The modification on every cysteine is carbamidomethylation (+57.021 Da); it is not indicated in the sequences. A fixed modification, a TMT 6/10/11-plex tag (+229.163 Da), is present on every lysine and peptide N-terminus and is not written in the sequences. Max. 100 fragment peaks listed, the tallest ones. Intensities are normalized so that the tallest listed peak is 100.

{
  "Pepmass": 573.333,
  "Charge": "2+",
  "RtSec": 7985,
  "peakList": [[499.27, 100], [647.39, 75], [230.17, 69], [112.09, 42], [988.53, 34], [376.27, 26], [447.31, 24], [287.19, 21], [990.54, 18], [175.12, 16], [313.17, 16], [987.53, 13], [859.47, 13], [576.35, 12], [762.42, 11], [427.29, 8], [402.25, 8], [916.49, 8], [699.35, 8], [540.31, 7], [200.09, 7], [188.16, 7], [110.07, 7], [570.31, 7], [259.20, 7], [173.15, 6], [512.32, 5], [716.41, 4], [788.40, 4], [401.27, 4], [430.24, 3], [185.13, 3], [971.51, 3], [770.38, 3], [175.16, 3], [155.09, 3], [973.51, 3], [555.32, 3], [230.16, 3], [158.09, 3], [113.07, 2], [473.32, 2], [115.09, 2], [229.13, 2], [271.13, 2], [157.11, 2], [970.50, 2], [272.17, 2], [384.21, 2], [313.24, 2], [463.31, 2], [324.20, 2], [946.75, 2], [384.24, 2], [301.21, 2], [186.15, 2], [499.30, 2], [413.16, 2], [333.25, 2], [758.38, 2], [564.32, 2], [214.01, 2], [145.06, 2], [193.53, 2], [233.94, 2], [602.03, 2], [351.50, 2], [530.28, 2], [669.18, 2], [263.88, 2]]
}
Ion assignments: 376.27 = y(1) +K | 447.31 = y(2) +A | 576.35 = y(3) +E | 647.39 = y(4) +A | 324.20 = y(4)++ | 762.42 = y(5) +D | 859.47 = y(6) +P | 430.24 = y(6)++ | 287.19 = b(1) +G | 384.24 = b(2) +P | 499.27 = b(3) +D | 570.31 = b(4) +A | 699.35 = b(5) +E | 770.38 = b(6) +A | 259.20 = a(1) | 564.32 = parent-H2O++ | 413.16 = internal-PDAE | 230.17 = whole tag
Call: GPDAEAK
Probability: 99%
Formula: C44[13C]8H86N10[15N]2O16; Matched intensity: 57%; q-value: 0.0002; Neutral mass: 1144.651 Da; Order not shown by the fragments: none

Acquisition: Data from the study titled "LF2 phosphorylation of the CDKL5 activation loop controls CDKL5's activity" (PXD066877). Sample origin: Chlamydomonas reinhardtii. Experimental condition: method: TMT 6-plex, Q Exactive Plus. Proteolysis was carried out with trypsin. The fragmentation method was HCD.